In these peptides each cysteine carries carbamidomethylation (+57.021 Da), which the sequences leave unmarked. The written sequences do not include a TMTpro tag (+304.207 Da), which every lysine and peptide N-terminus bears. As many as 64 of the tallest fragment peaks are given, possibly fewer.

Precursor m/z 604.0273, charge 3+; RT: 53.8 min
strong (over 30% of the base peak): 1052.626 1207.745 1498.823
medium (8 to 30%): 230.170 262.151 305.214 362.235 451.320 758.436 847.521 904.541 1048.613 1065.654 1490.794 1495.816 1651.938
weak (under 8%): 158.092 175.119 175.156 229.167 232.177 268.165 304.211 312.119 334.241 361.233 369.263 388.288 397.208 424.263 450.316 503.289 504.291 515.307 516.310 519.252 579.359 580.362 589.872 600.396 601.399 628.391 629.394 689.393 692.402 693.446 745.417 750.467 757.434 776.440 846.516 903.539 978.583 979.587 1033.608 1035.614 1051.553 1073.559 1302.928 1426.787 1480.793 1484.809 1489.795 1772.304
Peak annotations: 175.119 is y(1) | 262.151 is y(2) | 519.252 is y(4) | 745.417 is y(6) | 1073.559 is y(9) | 369.263 is b(1)^2 | 1065.654 is b(4) | 589.872 is b(5)^2 | 158.092 is y(1)-NH3 | 305.214 is cleaved tag
Peptide candidates: {"KQAEILQESR": 0.90}
PTMs: only the fixed ones; Formula: C66[13C]14H138N18[15N]4O24; Theoretical neutral mass: 1809.0605 Da; Protein: Tubulin-specific chaperone A (Tbca, P48428); Protein positions: 52-61; Taxon: Mus musculus; Precursor neutral mass: 1809.060 Da

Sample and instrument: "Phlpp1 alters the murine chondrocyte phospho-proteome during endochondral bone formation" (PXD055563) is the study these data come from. Species of origin: Mus musculus. Recorded for this sample: material: chondrocytes; extract: total protein (unenriched); fraction: 06. Protease used: trypsin. What were the spectra measured on? Orbitrap Fusion Lumos.